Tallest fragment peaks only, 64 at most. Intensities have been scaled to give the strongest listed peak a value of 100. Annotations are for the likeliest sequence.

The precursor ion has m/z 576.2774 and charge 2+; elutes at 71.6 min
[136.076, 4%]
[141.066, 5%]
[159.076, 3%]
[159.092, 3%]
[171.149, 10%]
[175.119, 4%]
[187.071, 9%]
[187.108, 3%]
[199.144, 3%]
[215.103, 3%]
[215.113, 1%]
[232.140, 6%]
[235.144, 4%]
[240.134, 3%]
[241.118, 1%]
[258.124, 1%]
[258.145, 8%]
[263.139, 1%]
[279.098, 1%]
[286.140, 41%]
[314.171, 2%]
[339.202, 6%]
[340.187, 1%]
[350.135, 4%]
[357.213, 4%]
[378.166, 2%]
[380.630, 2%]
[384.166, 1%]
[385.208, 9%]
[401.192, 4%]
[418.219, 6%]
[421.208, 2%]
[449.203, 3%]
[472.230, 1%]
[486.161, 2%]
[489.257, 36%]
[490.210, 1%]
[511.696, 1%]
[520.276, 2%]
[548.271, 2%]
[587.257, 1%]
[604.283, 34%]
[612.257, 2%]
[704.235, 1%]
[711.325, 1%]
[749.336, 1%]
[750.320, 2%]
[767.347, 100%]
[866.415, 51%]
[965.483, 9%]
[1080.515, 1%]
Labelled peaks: y1 +R at 175.119 | y2 +G at 232.140 | y3 +W at 418.219 | y4 +A at 489.257 | y5 +D at 604.283 | y6 +Y at 767.347 | y7 +V at 866.415 | y8 +V at 965.483 | y9 +D at 1080.515 | b2 +AD at 187.071 | b3 +V at 286.140 | b4 +V at 385.208 | b5 +Y at 548.271 | y2-NH3 at 215.113 | y3-NH3 at 401.192 | y4-NH3 at 472.230 | y5-NH3 at 587.257 | y6-H2O at 749.336 | y6-NH3 at 750.320 | a2 at 159.076 | a3 at 258.145 | a4 at 357.213 | a5 at 520.276 | internal VV-CO at 171.149 | internal DV-CO at 187.108 | internal VV at 199.144 | internal DV at 215.103 | internal VY-CO at 235.144 | internal AW at 258.124 | internal VY at 263.139 | internal YD at 279.098 | internal DVV at 314.171 | internal YDA at 350.135 | internal VYD at 378.166 | internal VYDA at 449.203 | Y immonium at 136.076 | W immonium at 159.092
Putative IDs: {"ADVVYDAWGR": "very strong"}
Modified residues: none
Elemental formula: C52H74N14O16
Calculated mass: 1150.5407 Da
Mass error: -0.4 ppm
Explained intensity: 93%
Protein match: Putative nucleic acid binding protein (Nab1, Q8GV23)
Residues: 198-207

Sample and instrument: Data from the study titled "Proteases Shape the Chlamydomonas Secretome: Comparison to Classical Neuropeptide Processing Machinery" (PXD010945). The sample is from Chlamydomonas reinhardtii. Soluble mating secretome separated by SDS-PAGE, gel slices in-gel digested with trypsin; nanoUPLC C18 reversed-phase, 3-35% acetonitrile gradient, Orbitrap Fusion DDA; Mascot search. Experimental condition: material: soluble secretome of mating gametes; extract: SDS-PAGE gel slice, tryptic digest. Protease: trypsin. Run on Orbitrap Fusion.